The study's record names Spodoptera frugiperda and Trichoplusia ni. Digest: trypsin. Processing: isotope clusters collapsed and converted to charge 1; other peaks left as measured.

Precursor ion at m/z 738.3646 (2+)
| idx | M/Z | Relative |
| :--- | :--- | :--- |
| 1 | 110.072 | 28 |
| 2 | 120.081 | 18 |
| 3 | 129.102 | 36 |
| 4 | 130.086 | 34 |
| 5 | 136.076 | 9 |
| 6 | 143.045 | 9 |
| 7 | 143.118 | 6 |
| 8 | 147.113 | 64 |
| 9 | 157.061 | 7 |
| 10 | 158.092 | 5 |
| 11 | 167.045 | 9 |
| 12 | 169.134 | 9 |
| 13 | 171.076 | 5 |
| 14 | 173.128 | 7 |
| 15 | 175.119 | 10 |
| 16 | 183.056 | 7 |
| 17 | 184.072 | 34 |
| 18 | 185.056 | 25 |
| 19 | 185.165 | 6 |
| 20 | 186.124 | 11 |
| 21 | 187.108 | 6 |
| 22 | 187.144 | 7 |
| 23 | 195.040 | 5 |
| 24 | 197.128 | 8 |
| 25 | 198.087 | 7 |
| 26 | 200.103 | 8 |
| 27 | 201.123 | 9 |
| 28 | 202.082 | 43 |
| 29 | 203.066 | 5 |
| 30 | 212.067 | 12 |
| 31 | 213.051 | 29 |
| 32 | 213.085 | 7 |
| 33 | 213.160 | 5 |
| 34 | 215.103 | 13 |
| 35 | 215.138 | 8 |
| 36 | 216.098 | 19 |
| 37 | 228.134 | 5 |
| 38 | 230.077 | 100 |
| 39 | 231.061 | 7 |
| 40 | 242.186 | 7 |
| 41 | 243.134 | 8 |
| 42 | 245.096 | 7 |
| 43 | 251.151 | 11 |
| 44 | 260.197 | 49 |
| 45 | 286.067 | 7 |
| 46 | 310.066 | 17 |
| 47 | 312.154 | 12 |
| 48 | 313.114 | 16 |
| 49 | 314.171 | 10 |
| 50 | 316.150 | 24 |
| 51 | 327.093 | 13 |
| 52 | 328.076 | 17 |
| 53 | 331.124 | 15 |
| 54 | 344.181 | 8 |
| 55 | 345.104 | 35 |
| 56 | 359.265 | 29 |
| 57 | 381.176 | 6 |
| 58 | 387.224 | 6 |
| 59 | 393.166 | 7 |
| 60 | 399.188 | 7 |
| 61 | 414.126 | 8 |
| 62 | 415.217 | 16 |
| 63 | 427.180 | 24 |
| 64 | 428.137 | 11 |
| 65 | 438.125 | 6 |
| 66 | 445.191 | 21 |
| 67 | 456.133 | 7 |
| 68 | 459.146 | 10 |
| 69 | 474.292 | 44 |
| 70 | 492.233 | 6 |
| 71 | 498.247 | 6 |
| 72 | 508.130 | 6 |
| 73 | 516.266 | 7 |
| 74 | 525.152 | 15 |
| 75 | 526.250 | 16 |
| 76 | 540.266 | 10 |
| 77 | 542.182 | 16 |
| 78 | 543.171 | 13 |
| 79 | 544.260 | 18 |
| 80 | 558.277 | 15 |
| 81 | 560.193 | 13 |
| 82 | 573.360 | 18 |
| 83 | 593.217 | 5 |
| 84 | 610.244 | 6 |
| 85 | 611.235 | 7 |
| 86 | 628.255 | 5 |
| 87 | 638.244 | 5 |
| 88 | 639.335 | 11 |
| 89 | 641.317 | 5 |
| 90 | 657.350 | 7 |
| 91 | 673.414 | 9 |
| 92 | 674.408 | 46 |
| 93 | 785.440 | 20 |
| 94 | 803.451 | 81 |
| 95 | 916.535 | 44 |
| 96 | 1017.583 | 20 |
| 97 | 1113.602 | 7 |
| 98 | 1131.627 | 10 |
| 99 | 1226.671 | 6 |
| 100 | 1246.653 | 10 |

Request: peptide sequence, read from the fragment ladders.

A precursor at m/z 738.3646 with charge 2+ means a neutral mass of 1474.715 Da.

Take water plus a proton (19.018) as the start and read the y series from the C-terminus:
y1 147.113: +128.095 = K
y2 260.197: +113.084 = L/I
y3 359.265: +99.068 = V
y4 474.292: +115.027 = D
y5 573.360: +99.068 = V
y6 674.408: +101.048 = T
y7 803.451: +129.043 = E
y8 916.535: +113.084 = L/I
y9 1017.583: +101.048 = T
y10 1131.627: +114.044 = N
y11 1246.653: +115.026 = D
From the final y ion to the whole peptide (MH+): 229.07 = maybe D + N; order not shown

b ladder, starting at 1.007 for a proton, read from the N-terminus:
b2 230.077: +229.070 = maybe D + N; order not shown
b3 345.104: +115.027 = D
b4 459.146: +114.042 = N
b5 560.193: +101.047 = T

Putting the steps together: [gap 229.070]DNTLETVDVLK. This is not a full sequence. Leu and Ile weigh the same, so both are written L.

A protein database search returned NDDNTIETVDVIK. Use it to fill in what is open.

229.070 Da is ND, whose residues add up to 229.070.
Calculated mass 1474.715 Da; observed 1474.715 Da.

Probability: 99%
What each peak is: y1-H2O 129.102, y1-NH3 130.086, y1 147.113, int(TV-CO) 173.128, int(VI-CO) 185.165, int(VD-CO) 187.108, int(TI-CO) 187.144, int(TI-H2O) 197.128, int(NT-H2O) 198.087, int(TV) 201.123, a2 202.082, int(DD-CO) 203.066, b2-H2O 212.067, b2-NH3 213.051, int(VI) 213.160, int(VD) 215.103, int(TI) 215.138, int(NT) 216.098, b2 230.077, int(DD) 231.061, y2-H2O 242.186, int(IE) 243.134, y2 260.197, int(DNT-H2O) 313.114, int(VDV) 314.171, int(TVD) 316.150, b3-H2O 327.093, b3-NH3 328.076, int(DNT) 331.124, int(TIE) 344.181, b3 345.104, y3 359.265, int(TVDV) 415.217, int(ETVD) 445.191, b4 459.146, y4 474.292, b5-H2O 542.182, b5-NH3 543.171, b5 560.193, y5 573.360, y6 674.408, y7-H2O 785.440, y7 803.451, y8 916.535, y9 1017.583, y10 1131.627, y11 1246.653